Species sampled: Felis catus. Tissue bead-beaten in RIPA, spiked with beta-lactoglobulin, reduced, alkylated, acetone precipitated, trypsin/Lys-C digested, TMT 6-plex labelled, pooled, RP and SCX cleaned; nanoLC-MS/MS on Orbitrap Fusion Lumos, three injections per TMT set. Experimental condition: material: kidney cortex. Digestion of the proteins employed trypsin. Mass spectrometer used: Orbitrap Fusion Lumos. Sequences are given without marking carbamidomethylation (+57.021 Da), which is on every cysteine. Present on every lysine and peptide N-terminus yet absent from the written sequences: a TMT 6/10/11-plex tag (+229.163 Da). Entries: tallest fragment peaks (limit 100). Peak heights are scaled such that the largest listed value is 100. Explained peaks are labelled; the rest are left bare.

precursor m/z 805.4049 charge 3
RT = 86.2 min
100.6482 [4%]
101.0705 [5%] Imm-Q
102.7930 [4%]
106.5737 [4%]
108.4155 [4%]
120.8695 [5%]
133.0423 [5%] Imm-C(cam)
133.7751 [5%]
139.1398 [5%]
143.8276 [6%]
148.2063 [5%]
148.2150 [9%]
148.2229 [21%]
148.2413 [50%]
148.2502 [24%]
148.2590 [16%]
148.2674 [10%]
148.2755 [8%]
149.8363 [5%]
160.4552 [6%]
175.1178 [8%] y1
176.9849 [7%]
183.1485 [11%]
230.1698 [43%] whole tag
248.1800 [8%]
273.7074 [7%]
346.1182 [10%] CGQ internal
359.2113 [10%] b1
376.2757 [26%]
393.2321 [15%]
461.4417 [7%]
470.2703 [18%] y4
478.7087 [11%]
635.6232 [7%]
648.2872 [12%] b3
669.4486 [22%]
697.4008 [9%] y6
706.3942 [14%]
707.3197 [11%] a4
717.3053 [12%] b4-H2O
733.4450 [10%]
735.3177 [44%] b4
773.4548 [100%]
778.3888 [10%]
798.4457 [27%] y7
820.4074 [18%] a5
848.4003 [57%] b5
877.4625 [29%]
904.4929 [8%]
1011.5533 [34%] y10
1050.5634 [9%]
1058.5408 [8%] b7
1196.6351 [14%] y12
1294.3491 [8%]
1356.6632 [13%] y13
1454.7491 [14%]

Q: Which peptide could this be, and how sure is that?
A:
#1 EECSIPICGQGGVTVQPTPR (99%)

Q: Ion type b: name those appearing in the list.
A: b1, b3, b4, b5 and b7.

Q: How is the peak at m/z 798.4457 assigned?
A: m/z 798.4457 represents y7, namely the last 7 residues (TVQPTPR), charge 1+.

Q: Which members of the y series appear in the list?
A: y1, y4, y6, y7, y10, y12 and y13.